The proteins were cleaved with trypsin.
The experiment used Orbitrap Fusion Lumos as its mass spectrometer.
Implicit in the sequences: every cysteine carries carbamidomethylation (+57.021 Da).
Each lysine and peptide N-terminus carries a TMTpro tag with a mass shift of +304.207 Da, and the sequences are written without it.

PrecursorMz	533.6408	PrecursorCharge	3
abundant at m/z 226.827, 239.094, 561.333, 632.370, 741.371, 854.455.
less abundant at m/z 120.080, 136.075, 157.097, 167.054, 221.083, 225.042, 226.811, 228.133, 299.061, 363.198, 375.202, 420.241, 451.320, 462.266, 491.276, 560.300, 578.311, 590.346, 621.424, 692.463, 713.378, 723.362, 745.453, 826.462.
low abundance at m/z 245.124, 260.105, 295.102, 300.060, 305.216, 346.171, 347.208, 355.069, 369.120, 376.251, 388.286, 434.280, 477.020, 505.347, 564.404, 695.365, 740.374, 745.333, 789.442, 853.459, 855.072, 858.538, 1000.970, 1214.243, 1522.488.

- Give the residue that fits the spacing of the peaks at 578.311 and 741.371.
  gap=163.060; residue=tyrosine (Y); residue mass=163.063

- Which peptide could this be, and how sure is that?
  ADSYILAVVTSR
Posterior probability: 99%
Runners-up: none

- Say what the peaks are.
  Imm-Y 136.075 | y2-NH3 245.124 | intact tag 305.216 | y3-NH3 346.171 | y3 363.198 | b1 376.251 | y4 462.266 | b2 491.276 | b3-H2O 560.300 | y5 561.333 | b3 578.311 | y6 632.370 | a4 713.378 | b4-H2O 723.362 | b4 741.371 | y7 745.453 | a5 826.462 | b5 854.455 | y8 858.538